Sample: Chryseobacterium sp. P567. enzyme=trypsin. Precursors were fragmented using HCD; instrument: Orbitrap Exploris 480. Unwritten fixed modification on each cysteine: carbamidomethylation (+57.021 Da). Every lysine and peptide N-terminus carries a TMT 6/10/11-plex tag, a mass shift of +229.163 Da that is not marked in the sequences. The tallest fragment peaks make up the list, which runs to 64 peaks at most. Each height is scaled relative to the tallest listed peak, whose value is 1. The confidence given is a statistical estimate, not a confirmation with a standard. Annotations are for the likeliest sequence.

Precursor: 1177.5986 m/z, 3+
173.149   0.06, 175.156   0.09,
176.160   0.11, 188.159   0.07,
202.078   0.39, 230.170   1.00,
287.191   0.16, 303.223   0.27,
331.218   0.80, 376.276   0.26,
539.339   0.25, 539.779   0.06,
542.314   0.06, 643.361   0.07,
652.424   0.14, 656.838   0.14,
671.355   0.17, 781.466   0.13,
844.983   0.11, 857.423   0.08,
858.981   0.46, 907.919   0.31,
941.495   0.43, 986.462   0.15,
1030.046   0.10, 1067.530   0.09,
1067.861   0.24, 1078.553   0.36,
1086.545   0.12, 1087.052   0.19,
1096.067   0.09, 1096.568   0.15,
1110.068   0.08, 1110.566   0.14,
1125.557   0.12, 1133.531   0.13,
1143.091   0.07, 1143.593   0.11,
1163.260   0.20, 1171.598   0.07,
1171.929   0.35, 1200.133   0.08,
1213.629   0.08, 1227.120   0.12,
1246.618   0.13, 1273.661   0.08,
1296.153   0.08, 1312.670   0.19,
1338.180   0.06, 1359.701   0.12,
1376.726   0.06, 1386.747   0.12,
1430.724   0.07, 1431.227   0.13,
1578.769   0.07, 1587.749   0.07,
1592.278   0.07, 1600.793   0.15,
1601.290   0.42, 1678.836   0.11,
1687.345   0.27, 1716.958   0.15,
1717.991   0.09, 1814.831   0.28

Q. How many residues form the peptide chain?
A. Residues: 23.

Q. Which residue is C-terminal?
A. K, lysine.

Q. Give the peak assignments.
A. {"y_1": 376.276, "y_2": 539.339, "y_3": 652.424, "y_4": 781.466, "y_5": 941.495, "y_6": 1078.553, "y_6++": 539.779, "y_8": 1312.670, "y_8++": 656.838, "y_12": 1814.831, "y_12++": 907.919, "y_13++": 1086.545, "y_14++": 1143.091, "y_19++": 1430.724, "y_22++": 1600.793, "y_22+++": 1067.530, "b_1": 331.218, "b_3": 542.314, "b_4": 671.355, "b_6": 857.423, "b_7": 986.462, "b_8": 1133.531, "b_9": 1246.618, "b_10": 1359.701, "b_11": 1716.958, "b_11++": 858.981, "b_14++": 1030.046, "b_15++": 1110.068, "b_17++": 1227.120, "y_22-NH3++": 1592.278, "a_1": 303.223, "a_4": 643.361, "precursor-H2O+++": 1171.598, "precursor-NH3+++": 1171.929, "whole tag": 230.170, "y_22+++ isotope": 1067.861, "y_13++ isotope": 1087.052, "b_15++ isotope": 1110.566, "y_14++ isotope": 1143.593, "y_19++ isotope": 1431.227, "y_22++ isotope": 1601.290}

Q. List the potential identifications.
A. TPNEGEEFLLKPMNCPHHCEIYK
Confidence: confident, 99%